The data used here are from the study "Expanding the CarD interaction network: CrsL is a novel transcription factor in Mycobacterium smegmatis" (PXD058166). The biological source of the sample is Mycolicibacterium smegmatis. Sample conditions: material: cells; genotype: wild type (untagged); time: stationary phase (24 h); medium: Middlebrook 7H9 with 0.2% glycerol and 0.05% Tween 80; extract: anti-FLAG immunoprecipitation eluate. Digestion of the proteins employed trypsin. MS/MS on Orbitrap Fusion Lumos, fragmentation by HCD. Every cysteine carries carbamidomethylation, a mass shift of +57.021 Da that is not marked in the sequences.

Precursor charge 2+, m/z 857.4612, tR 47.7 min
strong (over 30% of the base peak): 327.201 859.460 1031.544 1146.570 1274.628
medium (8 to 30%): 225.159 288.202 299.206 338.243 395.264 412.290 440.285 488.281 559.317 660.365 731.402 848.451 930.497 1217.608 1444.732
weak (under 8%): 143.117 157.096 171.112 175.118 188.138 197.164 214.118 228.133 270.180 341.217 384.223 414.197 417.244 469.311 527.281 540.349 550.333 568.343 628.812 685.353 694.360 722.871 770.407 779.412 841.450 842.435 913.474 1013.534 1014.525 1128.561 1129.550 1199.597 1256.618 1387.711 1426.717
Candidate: GVLGIGADTAQATAAELR (prob. 0.99)
Modifications: none; Precursor error: +1.2 ppm; Explained intensity: 90%; Backbone bonds with an ion: 16 of 17; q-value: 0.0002; Neutral mass: 1712.908 Da; Stretches of unproven order: G1-V2
Fragment ions: 1274.628 y13, 327.201 b4, 1146.570 y11, 1031.544 y10, 859.460 y8, 731.402 y7, 930.497 y9, 412.290 a5, 1217.608 y12, 660.365 y6, 299.206 a4, 288.202 y2, 559.317 y5, 488.281 y4, 440.285 b5, 1444.732 y15, 848.451 precursor-H2O++, 270.180 b3, 228.133 int. GIG, 779.412 y16++, 341.217 int. LGIG, 175.118 y1, 1256.618 y13-H2O, 1387.711 y14, 417.244 y3, 550.333 b7-H2O, 171.112 int. LG, 157.096 b2, 540.349 a7, 722.871 y15++, 842.435 y8-NH3, 770.407 y16-H2O++, 694.360 y14++, 143.117 int. LG-CO, 841.450 y8-H2O, 1128.561 y11-H2O, 568.343 b7, 1129.550 y11-NH3, 628.812 y13-H2O++, 685.353 y14-H2O++, 1014.525 y10-NH3, 1013.534 y10-H2O, 1426.717 b16, 1199.597 y12-H2O, 913.474 y9-NH3